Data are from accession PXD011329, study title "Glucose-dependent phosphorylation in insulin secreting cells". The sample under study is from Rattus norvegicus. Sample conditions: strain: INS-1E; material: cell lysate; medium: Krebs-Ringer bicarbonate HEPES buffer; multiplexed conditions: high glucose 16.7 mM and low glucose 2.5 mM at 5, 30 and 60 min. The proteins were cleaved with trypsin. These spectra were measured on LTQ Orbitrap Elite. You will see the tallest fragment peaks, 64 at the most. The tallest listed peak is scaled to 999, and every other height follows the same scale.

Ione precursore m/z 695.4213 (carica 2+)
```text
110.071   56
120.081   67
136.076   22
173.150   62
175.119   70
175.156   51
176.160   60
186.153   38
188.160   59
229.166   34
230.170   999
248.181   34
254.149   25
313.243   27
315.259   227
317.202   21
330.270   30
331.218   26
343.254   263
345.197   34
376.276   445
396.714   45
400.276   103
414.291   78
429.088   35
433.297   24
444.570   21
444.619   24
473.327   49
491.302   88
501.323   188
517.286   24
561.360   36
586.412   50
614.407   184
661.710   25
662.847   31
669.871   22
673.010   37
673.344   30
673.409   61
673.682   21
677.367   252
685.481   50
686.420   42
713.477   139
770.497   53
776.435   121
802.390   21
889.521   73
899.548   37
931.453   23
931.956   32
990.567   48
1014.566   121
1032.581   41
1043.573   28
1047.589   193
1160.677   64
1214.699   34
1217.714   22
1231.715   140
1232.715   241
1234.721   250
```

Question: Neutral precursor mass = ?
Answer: (m/z − 1.00728) × 2 = 1388.828 Da.

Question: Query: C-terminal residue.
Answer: K, that is, lysine.

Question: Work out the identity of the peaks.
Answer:
230.170 → tag ion
315.259 → a1+
343.254 → b1+
376.276 → y1+
400.276 → b2+
473.327 → a3+
491.302 → y2+
501.323 → b3+
586.412 → a4+
614.407 → b4+
677.367 → y4+
685.481 → a5+
686.420 → p-H2O++
713.477 → b5+
770.497 → b6+
776.435 → y5+
889.521 → y6+
899.548 → b7+
990.567 → y7+
1014.566 → b8+
1047.589 → y8+

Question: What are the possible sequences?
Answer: [+229.1629]-LGTLVGEDK[+229.1629]
Match probability: 99%
Other candidates: -

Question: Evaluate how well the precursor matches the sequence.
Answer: Taking 695.4213 as the calculated m/z, the error equals 0.0 ppm.